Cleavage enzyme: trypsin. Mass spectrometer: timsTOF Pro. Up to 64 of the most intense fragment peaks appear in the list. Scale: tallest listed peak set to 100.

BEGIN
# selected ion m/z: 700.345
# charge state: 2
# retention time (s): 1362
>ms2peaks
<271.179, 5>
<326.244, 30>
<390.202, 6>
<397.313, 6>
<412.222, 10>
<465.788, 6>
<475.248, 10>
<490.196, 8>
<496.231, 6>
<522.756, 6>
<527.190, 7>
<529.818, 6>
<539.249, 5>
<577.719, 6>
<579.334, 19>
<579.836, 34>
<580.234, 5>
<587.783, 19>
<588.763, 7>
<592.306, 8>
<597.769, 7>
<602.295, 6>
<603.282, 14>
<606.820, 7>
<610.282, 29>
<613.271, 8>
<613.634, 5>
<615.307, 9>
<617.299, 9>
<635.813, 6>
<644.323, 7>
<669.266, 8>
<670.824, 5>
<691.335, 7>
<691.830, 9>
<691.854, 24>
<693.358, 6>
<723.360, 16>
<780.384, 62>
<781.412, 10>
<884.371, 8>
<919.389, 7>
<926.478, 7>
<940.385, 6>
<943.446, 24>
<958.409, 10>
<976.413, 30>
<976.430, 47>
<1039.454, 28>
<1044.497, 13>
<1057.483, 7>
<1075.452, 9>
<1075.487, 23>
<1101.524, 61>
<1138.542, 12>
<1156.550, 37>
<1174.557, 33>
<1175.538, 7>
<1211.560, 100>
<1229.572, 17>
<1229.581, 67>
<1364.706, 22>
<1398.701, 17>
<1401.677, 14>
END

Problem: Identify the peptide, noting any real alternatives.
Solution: AVQGTYGLNYGEK, secure, 99%

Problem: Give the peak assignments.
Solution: 271.179 (a_3), 496.231 (y_4), 522.756 (y_9^2+), 602.295 (b_6-18), 603.282 (b_6-17), 610.282 (y_5), 691.335 (p-18^2+), 691.830 (p-17^2+), 723.360 (y_6), 780.384 (y_7), 943.446 (y_8), 1044.497 (y_9), 1101.524 (y_10), 1211.560 (y_11-18), 1229.581 (y_11)